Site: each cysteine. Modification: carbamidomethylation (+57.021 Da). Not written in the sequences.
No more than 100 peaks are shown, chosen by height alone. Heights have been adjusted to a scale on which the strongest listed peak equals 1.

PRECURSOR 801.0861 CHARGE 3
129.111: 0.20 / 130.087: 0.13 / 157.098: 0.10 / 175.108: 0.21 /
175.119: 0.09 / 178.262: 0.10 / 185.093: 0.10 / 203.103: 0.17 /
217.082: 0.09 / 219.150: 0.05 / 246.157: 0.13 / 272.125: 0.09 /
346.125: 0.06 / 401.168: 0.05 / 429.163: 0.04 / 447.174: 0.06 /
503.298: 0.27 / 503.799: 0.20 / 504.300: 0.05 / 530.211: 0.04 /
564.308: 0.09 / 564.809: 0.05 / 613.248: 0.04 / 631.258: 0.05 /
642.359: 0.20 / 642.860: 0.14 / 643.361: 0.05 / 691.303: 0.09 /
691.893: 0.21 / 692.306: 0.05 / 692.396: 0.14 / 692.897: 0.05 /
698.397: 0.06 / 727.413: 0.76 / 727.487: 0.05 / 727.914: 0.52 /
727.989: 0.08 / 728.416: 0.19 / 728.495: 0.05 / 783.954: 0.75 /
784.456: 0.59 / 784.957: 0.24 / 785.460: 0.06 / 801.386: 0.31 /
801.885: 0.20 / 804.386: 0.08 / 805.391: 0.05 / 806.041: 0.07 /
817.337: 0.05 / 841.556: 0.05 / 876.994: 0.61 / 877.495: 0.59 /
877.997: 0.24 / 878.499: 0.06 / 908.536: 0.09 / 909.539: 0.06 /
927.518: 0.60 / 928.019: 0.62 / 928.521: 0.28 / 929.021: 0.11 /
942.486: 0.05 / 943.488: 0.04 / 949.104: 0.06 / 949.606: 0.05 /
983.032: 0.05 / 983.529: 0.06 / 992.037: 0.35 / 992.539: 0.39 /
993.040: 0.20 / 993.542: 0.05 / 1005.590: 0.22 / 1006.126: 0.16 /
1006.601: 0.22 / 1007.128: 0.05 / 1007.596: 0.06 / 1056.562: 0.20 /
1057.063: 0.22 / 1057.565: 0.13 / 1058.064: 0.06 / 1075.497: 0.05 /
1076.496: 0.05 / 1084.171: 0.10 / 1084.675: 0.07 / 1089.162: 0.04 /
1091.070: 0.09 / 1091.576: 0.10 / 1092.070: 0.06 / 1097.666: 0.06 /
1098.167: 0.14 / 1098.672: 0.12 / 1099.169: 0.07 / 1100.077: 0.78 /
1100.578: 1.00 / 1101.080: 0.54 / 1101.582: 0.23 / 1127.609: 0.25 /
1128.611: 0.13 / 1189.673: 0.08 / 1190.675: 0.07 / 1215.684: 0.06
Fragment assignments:
  175.108 a_2
  175.119 y_1
  185.093 b_2-H2O
  203.103 b_2
  217.082 internal SE
  246.157 y_2
  272.125 b_3-H2O
  346.125 internal SEE
  401.168 b_4-H2O
  447.174 internal TSEE
  530.211 b_5-H2O
  564.308 y_11++
  564.809 y_11++ isotope
  631.258 b_6-H2O
  642.359 y_12++
  642.860 y_12++ isotope
  643.361 y_12++ 2nd isotope
  691.893 y_13++
  692.396 y_13++ isotope
  692.897 y_13++ 2nd isotope
  727.413 y_14++
  727.914 y_14++ isotope
  728.416 y_14++ 2nd isotope
  783.954 y_15++
  784.456 y_15++ isotope
  784.957 y_15++ 2nd isotope
  785.460 y_15++ 3rd isotope
  817.337 b_7-H2O
  876.994 y_16++
  877.495 y_16++ isotope
  877.997 y_16++ 2nd isotope
  878.499 y_16++ 3rd isotope
  927.518 y_17++
  928.019 y_17++ isotope
  928.521 y_17++ 2nd isotope
  929.021 y_17++ 3rd isotope
  983.032 y_18-H2O++
  983.529 y_18-H2O++ isotope
  992.037 y_18++
  992.539 y_18++ isotope
  993.040 y_18++ 2nd isotope
  993.542 y_18++ 3rd isotope
  1056.562 y_19++
  1057.063 y_19++ isotope
  1057.565 y_19++ 2nd isotope
  1058.064 y_19++ 3rd isotope
  1091.070 y_20-H2O++
  1091.576 y_20-H2O++ isotope
  1092.070 y_20-H2O++ 2nd isotope
  1100.077 y_20++
  1100.578 y_20++ isotope
  1101.080 y_20++ 2nd isotope
  1101.582 y_20++ 3rd isotope
  1127.609 y_11
  1128.611 y_11 isotope
Proposed peptide: TTSEETWIAVRPPLTSISGEAR
Reliability: 99%
Modified residues: none
Chemical formula: C104H169N29O36
Matched intensity: 76%
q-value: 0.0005
Protein: Dihydrodipicolinate synthase protein (dapAf1, Q2JZJ9)
Location: 259-280

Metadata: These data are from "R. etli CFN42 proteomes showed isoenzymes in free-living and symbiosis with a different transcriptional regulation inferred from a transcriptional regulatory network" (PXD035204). Organism of origin: Rhizobium etli CFN 42. Conditions of this sample: strain: CFN42; material: free-living cells; setting: free-living culture; time: 6 h growth; medium: minimal medium with ammonium chloride and succinate. Proteins were proteolysed with trypsin. Fragment spectra were generated by HCD and measured on LTQ.